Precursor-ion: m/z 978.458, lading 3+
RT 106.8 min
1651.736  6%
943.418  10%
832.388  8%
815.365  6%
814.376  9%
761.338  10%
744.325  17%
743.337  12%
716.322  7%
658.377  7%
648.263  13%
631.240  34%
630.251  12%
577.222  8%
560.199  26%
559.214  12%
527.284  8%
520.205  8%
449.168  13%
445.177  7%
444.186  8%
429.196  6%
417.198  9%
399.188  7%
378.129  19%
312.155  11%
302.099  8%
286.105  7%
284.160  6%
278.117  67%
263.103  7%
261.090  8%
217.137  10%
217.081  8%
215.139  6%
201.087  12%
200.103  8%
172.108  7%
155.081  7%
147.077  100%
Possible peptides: {"QAFDDAIAELDTLSEESYKDSTLIMQ": 0.90}
Mods: none; Theoretical neutral mass: 2932.3536 Da; Matched intensity: 83%; Cleavages seen: 6 of 25; From protein: DNA damage checkpoint protein rad24 (MMYC01_205052, A0A175W2D6); Location: 205-230; Peptide ends: one end was not made by the enzyme; Residues the ladder does not order: Q1-A2, F3-D5, I7-A8, E9-I24
Fragment ions: y1 147.077 | a2 172.108 | b2 200.103 | int(AE) 201.087 | int(TL) 215.139 | int(DT) 217.081 | y2-NH3 261.090 | int(FD) 263.103 | y2 278.117 | int(DDA) 302.099 | int(FDD) 378.129 | int(DTLS) 417.198 | int(AELD) 429.196 | b4-H2O 444.186 | b4-NH3 445.177 | int(AFDD) 449.168 | b5-H2O 559.214 | b5-NH3 560.199 | b5 577.222 | b6-H2O 630.251 | b6-NH3 631.240 | b6 648.263 | b7-H2O 743.337 | b7-NH3 744.325 | b8-H2O 814.376 | b8-NH3 815.365 | b8 832.388 | b9-H2O 943.418

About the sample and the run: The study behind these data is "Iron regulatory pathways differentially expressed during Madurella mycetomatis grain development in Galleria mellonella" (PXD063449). Material from Madurella mycetomatis was analysed. Conditions of this sample: strain: MM55; material: mycelia; treatment: iron limitation; time: 7 days; medium: iron-deplete yeast nitrogen base with glucose and glutamine, pH 6.5; extract: SDS lysate, FASP tryptic digest. Digestion was done with trypsin. How were the spectra acquired? On Q Exactive, using HCD.